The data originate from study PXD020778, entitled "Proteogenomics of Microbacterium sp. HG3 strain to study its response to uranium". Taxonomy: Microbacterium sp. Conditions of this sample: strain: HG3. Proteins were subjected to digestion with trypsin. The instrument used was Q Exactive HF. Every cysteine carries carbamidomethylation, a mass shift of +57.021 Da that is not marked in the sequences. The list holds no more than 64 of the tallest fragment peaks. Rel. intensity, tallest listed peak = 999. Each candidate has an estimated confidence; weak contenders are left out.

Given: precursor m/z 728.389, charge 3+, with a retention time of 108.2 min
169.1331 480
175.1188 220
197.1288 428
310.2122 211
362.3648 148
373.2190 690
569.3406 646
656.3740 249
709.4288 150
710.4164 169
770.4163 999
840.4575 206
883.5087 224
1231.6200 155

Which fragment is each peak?
175.1188: y_1+, 373.2190: y_3+, 569.3406: y_5+, 656.3740: y_6+, 770.4163: y_7+, 883.5087: y_8+, 197.1288: b_2+, 310.2122: b_3+, 709.4288: b_7+, 840.4575: b_8+, 169.1331: a_2+

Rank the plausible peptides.
- PVIVATQMLESMINSPVPTR 99%